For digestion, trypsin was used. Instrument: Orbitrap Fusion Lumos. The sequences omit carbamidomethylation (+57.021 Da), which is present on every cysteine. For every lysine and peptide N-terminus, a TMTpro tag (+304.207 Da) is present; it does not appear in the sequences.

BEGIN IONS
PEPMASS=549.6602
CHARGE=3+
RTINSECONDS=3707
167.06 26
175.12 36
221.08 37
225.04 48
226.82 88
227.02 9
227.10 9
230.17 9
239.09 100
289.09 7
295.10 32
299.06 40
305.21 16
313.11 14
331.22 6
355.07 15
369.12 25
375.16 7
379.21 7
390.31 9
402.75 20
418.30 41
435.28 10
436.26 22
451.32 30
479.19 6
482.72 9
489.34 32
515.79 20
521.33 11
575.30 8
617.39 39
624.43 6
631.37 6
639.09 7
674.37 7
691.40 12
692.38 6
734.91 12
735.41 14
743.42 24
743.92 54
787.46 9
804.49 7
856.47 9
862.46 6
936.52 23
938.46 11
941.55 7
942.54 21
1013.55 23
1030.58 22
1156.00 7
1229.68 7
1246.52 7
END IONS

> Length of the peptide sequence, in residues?
It contains 11 residues.

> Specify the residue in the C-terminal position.
It is arginine (R).

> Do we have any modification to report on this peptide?
No reportable modification.

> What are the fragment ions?
y1+ (175.12) | intact tag (305.21) | y2+ (331.22) | a1+ (390.31) | y6++ (402.75) | b1+ (418.30) | b2+ (489.34) | y8++ (515.79) | y4-NH3+ (575.30) | b3+ (617.39) | y5-NH3+ (674.37) | y5+ (691.40) | y6-NH3+ (787.46) | y6+ (804.49) | y8-NH3+ (1013.55) | y8+ (1030.58) | y10+ (1229.68)

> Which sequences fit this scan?
* IAQPELVNFRR, probability 99%

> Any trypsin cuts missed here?
After R10; 1 in total.